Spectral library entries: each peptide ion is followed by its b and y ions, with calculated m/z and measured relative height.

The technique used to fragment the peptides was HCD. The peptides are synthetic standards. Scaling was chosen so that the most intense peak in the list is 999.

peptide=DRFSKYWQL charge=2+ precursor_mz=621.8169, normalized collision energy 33
132.102 210 y1
260.160 350 y2
272.135 180 b2
492.240 290 b7^2
506.236 240 b4
556.270 400 b8^2
564.303 280 y8^2
634.331 989 b5
797.394 999 b6
983.473 649 b7

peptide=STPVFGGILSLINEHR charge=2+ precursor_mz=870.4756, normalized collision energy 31
175.119 80 y1
189.087 40 b2
286.140 60 b3
312.178 140 y2
385.208 140 b4
441.220 40 y3
491.277 10 y8^2
532.277 30 b5
555.263 160 y4
576.330 20 y10^2
589.298 20 b6
604.841 40 y11^2
646.320 30 b7
668.347 160 y5
678.375 290 y12^2
727.909 30 y13^2
759.404 40 b8
776.436 999 y14^2
781.432 140 y6
826.960 30 y15^2
868.464 460 y7
872.488 20 b9
981.548 519 y8
1094.632 100 y9
1151.653 210 y10
1208.675 609 y11
1355.743 490 y12
1454.811 60 y13
1551.864 40 y14

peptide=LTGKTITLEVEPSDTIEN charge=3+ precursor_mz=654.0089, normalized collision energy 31
133.061 999 y1
215.139 210 b2
262.103 200 y2
375.187 20 y3
400.255 30 b4
479.284 140 b9^2
501.303 50 b5
528.819 30 b10^2
593.340 30 b11^2
614.387 120 b6
685.382 30 b13^2
715.435 140 b7
775.347 160 y7
793.420 60 b15^2
828.519 140 b8
957.562 260 b9
1056.630 110 b10
1185.672 230 b11

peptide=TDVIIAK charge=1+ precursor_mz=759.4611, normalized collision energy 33
147.113 90 y1
217.082 130 b2
218.150 170 y2
316.150 999 b3
331.234 300 y3
429.234 579 b4
444.318 100 y4
542.318 110 b5
543.386 80 y5
613.356 30 b6

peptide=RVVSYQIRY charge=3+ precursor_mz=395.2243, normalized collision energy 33
182.081 428 y1
256.177 309 b2
338.182 309 y2
355.245 285 b3
442.277 999 b4
451.266 761 y3
579.325 619 y4
605.341 190 b5
733.399 71 b6
742.388 48 y5

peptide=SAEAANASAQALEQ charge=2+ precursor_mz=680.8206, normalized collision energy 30
147.076 999 y1
159.076 110 b2
276.119 230 y2
288.119 160 b3
359.156 110 b4
389.203 80 y3
430.193 90 b5
460.240 50 y4
544.236 30 b6
615.273 130 b7
901.401 60 b10
972.438 190 b11

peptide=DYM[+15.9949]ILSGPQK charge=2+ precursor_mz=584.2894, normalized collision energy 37
147.113 180 y1
275.171 70 y2
279.098 240 b2
372.224 559 y3
426.133 829 b3
429.246 679 y4
516.278 999 y5
539.217 60 b4
629.362 929 y6
742.446 639 y7
889.481 130 y8

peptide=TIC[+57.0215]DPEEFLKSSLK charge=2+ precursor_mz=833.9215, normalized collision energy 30
147.113 120 y1
215.139 420 b2
260.197 70 y2
347.229 50 y3
375.170 140 b3
434.261 160 y4
490.197 180 b4
562.356 180 y5
589.327 719 y10^2
646.840 80 y11^2
675.440 110 y6
726.856 779 y12^2
783.398 80 y13^2
822.508 140 y7
845.335 10 b7
951.551 130 y8
992.403 30 b8
1080.594 80 y9
1105.487 10 b9
1177.646 999 y10
1292.673 260 y11
1452.704 390 y12

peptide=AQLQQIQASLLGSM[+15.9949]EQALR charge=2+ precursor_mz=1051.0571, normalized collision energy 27
175.119 170 y1
200.103 410 b2
288.203 80 y2
313.187 250 b3
359.240 110 y3
441.246 240 b4
487.299 100 y4
569.304 370 b5
616.341 90 y5
682.388 440 b6
763.377 110 y6
810.447 130 b7
830.938 20 y15^2
850.409 170 y7
881.484 230 b8
894.967 50 y16^2
907.430 999 y8
951.509 100 y17^2
968.516 80 b9
1020.514 529 y9
1081.600 90 b10
1133.598 250 y10
1194.684 110 b11
1220.630 589 y11
1251.706 30 b12
1291.667 470 y12
1419.726 659 y13
1532.810 270 y14
1660.869 160 y15
1788.927 30 y16

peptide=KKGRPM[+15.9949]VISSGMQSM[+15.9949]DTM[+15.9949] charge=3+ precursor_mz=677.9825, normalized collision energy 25
129.102 161 b2^2
166.053 999 y1
267.101 516 y2
382.128 193 y3
407.242 48 b7^2
463.784 274 b8^2
507.300 48 b9^2
529.163 113 y4
550.816 97 b10^2
579.327 113 b11^2
616.195 145 y5
644.847 210 b12^2
708.876 500 b13^2
752.392 177 b14^2
825.910 435 b15^2
883.423 741 b16^2
933.947 596 b17^2
952.423 48 y17^2
1106.380 48 y10

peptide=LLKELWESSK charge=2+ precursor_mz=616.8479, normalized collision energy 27
147.113 40 y1
227.175 140 b2
234.145 50 y2
321.177 130 y3
355.270 40 b3
450.219 80 y4
484.313 120 b4
503.764 999 y8^2
560.306 300 y9^2
597.397 80 b5
636.299 190 y5
749.383 200 y6
783.476 30 b6
878.425 440 y7
912.519 40 b7
999.551 20 b8
1006.520 420 y8
1086.583 10 b9
1119.604 40 y9

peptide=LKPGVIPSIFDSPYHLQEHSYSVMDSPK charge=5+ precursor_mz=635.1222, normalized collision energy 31
147.113 241 y1
242.186 448 b2
244.166 775 y2
248.168 34 b5^2
304.710 86 b6^2
331.198 792 y3
339.239 810 b3
353.237 86 b7^2
396.753 52 b8^2
446.225 172 y4
495.329 930 b5
553.259 69 y14^3
575.763 207 y10^2
577.265 379 y5
607.614 69 y15^3
608.413 500 b6
639.965 655 y16^3
640.285 551 y11^2
668.976 930 y17^3
676.333 224 y6
704.314 69 y12^2
707.318 362 y18^3
756.341 999 y19^3
760.856 327 y13^2
763.365 672 y7
792.498 431 b8
794.035 276 y20^3
823.046 276 y21^3
829.386 672 y14^2
855.397 637 y22^3
905.582 138 b9
910.917 190 y15^2
926.429 413 y8
959.444 827 y16^2
977.472 34 y26^3
1002.960 655 y17^2
1013.461 620 y9
1060.473 689 y18^2
1134.007 706 y19^2
1150.520 190 y10
1190.549 172 y20^2
1234.065 121 y21^2
1279.562 69 y11
1407.621 121 y12
1520.705 86 y13
1657.764 34 y14

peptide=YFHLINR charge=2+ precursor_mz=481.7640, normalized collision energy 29
175.119 40 y1
289.162 40 y2
311.139 30 b2
326.698 999 y5^2
400.232 210 y6^2
402.246 220 y3
448.198 160 b3
515.330 390 y4
561.282 20 b4
652.389 320 y5
799.457 30 y6